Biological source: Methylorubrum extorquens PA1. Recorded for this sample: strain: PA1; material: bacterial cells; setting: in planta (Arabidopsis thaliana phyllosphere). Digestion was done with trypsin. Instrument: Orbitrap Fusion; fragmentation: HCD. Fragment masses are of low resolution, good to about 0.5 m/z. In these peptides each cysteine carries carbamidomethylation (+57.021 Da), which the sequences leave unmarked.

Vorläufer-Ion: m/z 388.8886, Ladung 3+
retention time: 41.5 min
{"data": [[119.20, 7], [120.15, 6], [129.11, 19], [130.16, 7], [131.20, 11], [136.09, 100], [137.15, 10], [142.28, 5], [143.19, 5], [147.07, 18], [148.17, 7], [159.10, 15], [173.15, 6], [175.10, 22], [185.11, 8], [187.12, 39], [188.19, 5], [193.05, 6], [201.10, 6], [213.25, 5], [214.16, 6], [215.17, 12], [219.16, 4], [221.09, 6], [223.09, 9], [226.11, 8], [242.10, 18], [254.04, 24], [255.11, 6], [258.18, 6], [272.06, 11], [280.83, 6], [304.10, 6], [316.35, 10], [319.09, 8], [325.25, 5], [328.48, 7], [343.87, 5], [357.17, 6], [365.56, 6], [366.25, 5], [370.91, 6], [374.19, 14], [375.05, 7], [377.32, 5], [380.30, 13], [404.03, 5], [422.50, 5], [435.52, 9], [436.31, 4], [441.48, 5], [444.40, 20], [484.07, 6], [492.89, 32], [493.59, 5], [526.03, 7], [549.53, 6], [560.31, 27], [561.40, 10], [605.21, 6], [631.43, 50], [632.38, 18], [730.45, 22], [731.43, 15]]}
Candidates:
  YGTLVAWAKR (99%)
Modified residues: none
Calculated mass: 1163.6451 Da
Error: -1.0 ppm
Share of listed intensity explained: 39%
Bonds covered: 6 of 9
Protein's organism: Methylorubrum extorquens
Order taken from the database: Y1-G2, T3-L4, A8-K9
Annotation:
- immonium Y, 136.09
- immonium W, 159.10
- y_1, 175.10
- a_2, 193.05
- b_2, 221.09
- b_3-H2O, 304.10
- y_5++, 316.35
- y_3, 374.19
- y_4, 560.31
- y_4 13C, 561.40
- y_5, 631.43
- y_5 13C, 632.38
- y_6, 730.45